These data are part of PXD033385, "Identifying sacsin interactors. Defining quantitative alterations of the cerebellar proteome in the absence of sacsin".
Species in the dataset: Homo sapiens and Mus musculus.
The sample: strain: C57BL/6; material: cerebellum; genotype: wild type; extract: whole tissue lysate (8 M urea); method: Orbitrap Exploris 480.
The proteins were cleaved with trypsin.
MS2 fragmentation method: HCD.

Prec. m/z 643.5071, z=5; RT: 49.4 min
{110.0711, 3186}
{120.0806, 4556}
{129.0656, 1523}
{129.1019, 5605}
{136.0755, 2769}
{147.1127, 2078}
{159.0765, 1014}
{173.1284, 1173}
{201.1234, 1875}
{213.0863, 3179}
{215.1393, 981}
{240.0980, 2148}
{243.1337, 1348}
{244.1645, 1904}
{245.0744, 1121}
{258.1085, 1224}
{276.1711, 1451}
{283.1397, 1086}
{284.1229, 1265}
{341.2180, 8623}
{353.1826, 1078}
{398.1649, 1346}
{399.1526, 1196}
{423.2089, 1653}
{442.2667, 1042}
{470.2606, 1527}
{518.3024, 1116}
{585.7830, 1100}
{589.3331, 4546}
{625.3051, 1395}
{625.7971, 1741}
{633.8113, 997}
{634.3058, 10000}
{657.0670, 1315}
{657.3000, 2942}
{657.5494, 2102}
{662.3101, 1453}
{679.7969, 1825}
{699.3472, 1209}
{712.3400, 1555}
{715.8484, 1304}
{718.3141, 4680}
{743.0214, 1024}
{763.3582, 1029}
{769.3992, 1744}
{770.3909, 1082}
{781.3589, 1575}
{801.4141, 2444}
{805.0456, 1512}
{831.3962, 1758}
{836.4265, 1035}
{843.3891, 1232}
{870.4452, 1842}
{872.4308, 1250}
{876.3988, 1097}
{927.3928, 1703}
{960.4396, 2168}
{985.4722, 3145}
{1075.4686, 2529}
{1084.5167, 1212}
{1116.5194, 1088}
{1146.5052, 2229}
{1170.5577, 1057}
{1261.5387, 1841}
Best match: FKLEAPDADELPRSDFDPGQDTYQHPPK, probability 0.99
Modifications: none | Elemental formula: C143H209N37O48 | Monoisotopic mass: 3212.5051 Da | Error: -1.9 ppm | Matched intensity: 67% | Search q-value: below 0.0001 | Organism: Mus musculus | Measured neutral mass: 3212.499 Da
Labelled peaks:
110.0711 Imm-H
120.0806 Imm-F
129.1019 y1-H2O
136.0755 Imm-Y
147.1127 y1
213.0863 int(PD)
215.1393 int(LE-CO)
243.1337 int(LE)
244.1645 y2
245.0744 int(DE)
276.1711 b2
283.1397 int(PGQ)
284.1229 int(APD)
341.2180 y3
398.1649 int(DPGQ)
399.1526 int(PDAD)
423.2089 y11+++
442.2667 int(KLEA)
518.3024 b4
585.7830 y10++
589.3331 b5
625.3051 y11-H2O++
625.7971 y11-NH3++
634.3058 y11++
662.3101 y17+++
718.3141 int(PRSDFD)
743.0214 y19+++
769.3992 y6
781.3589 y20+++
801.4141 b7
805.0456 y21+++
843.3891 y22+++
870.4452 y7
985.4722 y8
1116.5194 b10
1170.5577 y10